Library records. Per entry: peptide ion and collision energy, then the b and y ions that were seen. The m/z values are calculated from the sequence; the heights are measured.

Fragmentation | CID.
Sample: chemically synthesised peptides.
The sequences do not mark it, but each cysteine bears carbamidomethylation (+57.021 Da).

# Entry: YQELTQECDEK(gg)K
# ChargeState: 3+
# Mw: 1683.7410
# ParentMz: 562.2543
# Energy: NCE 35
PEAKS
x = 195.129 height = 1 annotation = y(2)++
x = 259.650 height = 1 annotation = y(3)++
x = 292.129 height = 25 annotation = b(2)+
x = 317.164 height = 1 annotation = y(4)++
x = 389.251 height = 11 annotation = y(2)+
x = 397.179 height = 9 annotation = y(5)++
x = 421.172 height = 10 annotation = b(3)+
x = 461.700 height = 7 annotation = y(6)++
x = 518.293 height = 12 annotation = y(3)+
x = 525.730 height = 7 annotation = y(7)++
x = 534.256 height = 11 annotation = b(4)+
x = 576.253 height = 10 annotation = y(8)++
x = 633.320 height = 34 annotation = y(4)+
x = 635.304 height = 5 annotation = b(5)+
x = 697.317 height = 100 annotation = y(10)++
x = 761.346 height = 13 annotation = y(11)++
x = 763.362 height = 8 annotation = b(6)+
x = 769.825 height = 3 annotation = b(11)++
x = 793.351 height = 16 annotation = y(5)+
x = 892.405 height = 3 annotation = b(7)+
x = 922.393 height = 10 annotation = y(6)+
x = 1167.462 height = 1 annotation = b(9)+

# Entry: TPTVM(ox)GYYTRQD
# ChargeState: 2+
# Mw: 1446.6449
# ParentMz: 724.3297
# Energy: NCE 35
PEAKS
x = 300.155 height = 5 annotation = b(3)+
x = 399.224 height = 14 annotation = b(4)+
x = 418.204 height = 14 annotation = y(3)+
x = 519.252 height = 45 annotation = y(4)+
x = 525.221 height = 32 annotation = y(8)++
x = 546.259 height = 14 annotation = b(5)+
x = 574.756 height = 14 annotation = y(9)++
x = 593.782 height = 9 annotation = b(10)++
x = 603.281 height = 9 annotation = b(6)+
x = 625.280 height = 23 annotation = y(10)++
x = 657.811 height = 41 annotation = b(11)++
x = 673.806 height = 50 annotation = y(11)++
x = 682.315 height = 55 annotation = y(5)+
x = 845.379 height = 18 annotation = y(6)+
x = 902.400 height = 95 annotation = y(7)+
x = 929.407 height = 14 annotation = b(8)+
x = 1049.436 height = 100 annotation = y(8)+
x = 1148.504 height = 27 annotation = y(9)+
x = 1186.556 height = 18 annotation = b(10)+
x = 1249.552 height = 14 annotation = y(10)+

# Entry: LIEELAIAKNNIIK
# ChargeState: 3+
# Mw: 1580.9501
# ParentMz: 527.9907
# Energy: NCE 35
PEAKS
x = 227.175 height = 8 annotation = b(2)+
x = 260.197 height = 2 annotation = y(2)+
x = 356.218 height = 2 annotation = b(3)+
x = 365.235 height = 2 annotation = y(6)++
x = 373.281 height = 1 annotation = y(3)+
x = 400.753 height = 6 annotation = y(7)++
x = 457.295 height = 4 annotation = y(8)++
x = 485.261 height = 1 annotation = b(4)+
x = 487.324 height = 4 annotation = y(4)+
x = 492.814 height = 3 annotation = y(9)++
x = 549.356 height = 3 annotation = y(10)++
x = 598.345 height = 2 annotation = b(5)+
x = 601.367 height = 1 annotation = y(5)+
x = 605.346 height = 1 annotation = b(11)++
x = 613.877 height = 4 annotation = y(11)++
x = 661.888 height = 2 annotation = b(12)++
x = 669.382 height = 25 annotation = b(6)+
x = 678.398 height = 100 annotation = y(12)++
x = 729.462 height = 4 annotation = y(6)+
x = 734.940 height = 11 annotation = y(13)++
x = 782.466 height = 3 annotation = b(7)+
x = 800.499 height = 7 annotation = y(7)+
x = 913.583 height = 2 annotation = y(8)+
x = 984.620 height = 1 annotation = y(9)+
x = 1209.684 height = 1 annotation = b(11)+

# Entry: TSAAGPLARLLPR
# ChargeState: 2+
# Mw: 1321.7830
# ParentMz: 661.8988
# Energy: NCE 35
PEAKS
x = 260.124 height = 18 annotation = b(3)+
x = 272.172 height = 42 annotation = y(2)+
x = 331.161 height = 3 annotation = b(4)+
x = 363.243 height = 6 annotation = y(6)++
x = 385.256 height = 21 annotation = y(3)+
x = 388.183 height = 6 annotation = b(5)+
x = 413.233 height = 6 annotation = b(9)++
x = 468.311 height = 27 annotation = y(8)++
x = 469.775 height = 9 annotation = b(10)++
x = 485.235 height = 6 annotation = b(6)+
x = 496.822 height = 27 annotation = y(9)++
x = 498.340 height = 45 annotation = y(4)+
x = 526.317 height = 27 annotation = b(11)++
x = 532.340 height = 45 annotation = y(10)++
x = 567.859 height = 18 annotation = y(11)++
x = 574.843 height = 15 annotation = b(12)++
x = 598.320 height = 45 annotation = b(7)+
x = 611.375 height = 30 annotation = y(12)++
x = 654.441 height = 12 annotation = y(5)+
x = 725.478 height = 6 annotation = y(6)+
x = 825.458 height = 30 annotation = b(9)+
x = 935.615 height = 9 annotation = y(8)+
x = 938.542 height = 21 annotation = b(10)+
x = 992.636 height = 15 annotation = y(9)+
x = 1051.626 height = 100 annotation = b(11)+
x = 1063.673 height = 6 annotation = y(10)+
x = 1148.679 height = 27 annotation = b(12)+

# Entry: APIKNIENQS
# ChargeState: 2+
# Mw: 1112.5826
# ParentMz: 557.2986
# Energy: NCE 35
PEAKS
x = 169.097 height = 2 annotation = b(2)+
x = 234.108 height = 7 annotation = y(2)+
x = 282.181 height = 9 annotation = b(3)+
x = 348.151 height = 13 annotation = y(3)+
x = 410.276 height = 10 annotation = b(4)+
x = 440.748 height = 12 annotation = b(8)++
x = 473.254 height = 10 annotation = y(8)++
x = 477.194 height = 10 annotation = y(4)+
x = 504.777 height = 100 annotation = b(9)++
x = 521.780 height = 30 annotation = y(9)++
x = 524.319 height = 13 annotation = b(5)+
x = 590.278 height = 3 annotation = y(5)+
x = 637.403 height = 27 annotation = b(6)+
x = 704.321 height = 7 annotation = y(6)+
x = 766.446 height = 49 annotation = b(7)+
x = 832.416 height = 14 annotation = y(7)+
x = 880.489 height = 24 annotation = b(8)+
x = 945.500 height = 8 annotation = y(8)+
x = 1008.547 height = 2 annotation = b(9)+

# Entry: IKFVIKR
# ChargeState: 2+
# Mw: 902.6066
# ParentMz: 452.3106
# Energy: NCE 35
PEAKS
x = 175.119 height = 12 annotation = y(1)+
x = 242.186 height = 17 annotation = b(2)+
x = 303.214 height = 3 annotation = y(2)+
x = 331.721 height = 7 annotation = y(5)++
x = 365.255 height = 2 annotation = b(6)++
x = 389.255 height = 8 annotation = b(3)+
x = 395.769 height = 21 annotation = y(6)++
x = 416.298 height = 17 annotation = y(3)+
x = 488.323 height = 4 annotation = b(4)+
x = 515.366 height = 16 annotation = y(4)+
x = 601.407 height = 7 annotation = b(5)+
x = 662.435 height = 100 annotation = y(5)+
x = 729.502 height = 7 annotation = b(6)+
x = 790.530 height = 2 annotation = y(6)+

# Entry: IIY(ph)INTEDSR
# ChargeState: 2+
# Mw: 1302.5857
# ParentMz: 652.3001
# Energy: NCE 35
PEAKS
x = 227.175 height = 10 annotation = b(2)+
x = 262.151 height = 13 annotation = y(2)+
x = 377.178 height = 9 annotation = y(3)+
x = 470.205 height = 41 annotation = b(3)+
x = 506.221 height = 8 annotation = y(4)+
x = 539.216 height = 3 annotation = y(8)++
x = 583.289 height = 16 annotation = b(4)+
x = 595.758 height = 27 annotation = y(9)++
x = 607.268 height = 14 annotation = y(5)+
x = 697.332 height = 8 annotation = b(5)+
x = 721.311 height = 33 annotation = y(6)+
x = 798.380 height = 4 annotation = b(6)+
x = 834.395 height = 36 annotation = y(7)+
x = 927.422 height = 4 annotation = b(7)+
x = 1042.449 height = 14 annotation = b(8)+
x = 1077.425 height = 100 annotation = y(8)+
x = 1129.481 height = 1 annotation = b(9)+
x = 1190.509 height = 1 annotation = y(9)+

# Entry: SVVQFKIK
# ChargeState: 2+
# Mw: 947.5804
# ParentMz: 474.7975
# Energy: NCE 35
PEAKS
x = 147.113 height = 4 annotation = y(1)+
x = 187.108 height = 23 annotation = b(2)+
x = 260.197 height = 7 annotation = y(2)+
x = 268.184 height = 1 annotation = y(4)++
x = 286.176 height = 8 annotation = b(3)+
x = 332.213 height = 1 annotation = y(5)++
x = 381.747 height = 100 annotation = y(6)++
x = 388.292 height = 7 annotation = y(3)+
x = 414.235 height = 4 annotation = b(4)+
x = 431.281 height = 9 annotation = y(7)++
x = 535.360 height = 24 annotation = y(4)+
x = 561.303 height = 4 annotation = b(5)+
x = 663.419 height = 31 annotation = y(5)+
x = 689.398 height = 3 annotation = b(6)+
x = 762.487 height = 58 annotation = y(6)+
x = 802.482 height = 13 annotation = b(7)+

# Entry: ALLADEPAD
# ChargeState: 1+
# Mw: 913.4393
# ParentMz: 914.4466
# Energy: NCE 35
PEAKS
x = 298.213 height = 1 annotation = b(3)+
x = 302.135 height = 10 annotation = y(3)+
x = 369.250 height = 4 annotation = b(4)+
x = 431.177 height = 5 annotation = y(4)+
x = 484.277 height = 8 annotation = b(5)+
x = 546.204 height = 4 annotation = y(5)+
x = 613.319 height = 100 annotation = b(6)+
x = 617.241 height = 9 annotation = y(6)+
x = 710.372 height = 8 annotation = b(7)+
x = 730.325 height = 22 annotation = y(7)+
x = 781.409 height = 39 annotation = b(8)+
x = 843.409 height = 1 annotation = y(8)+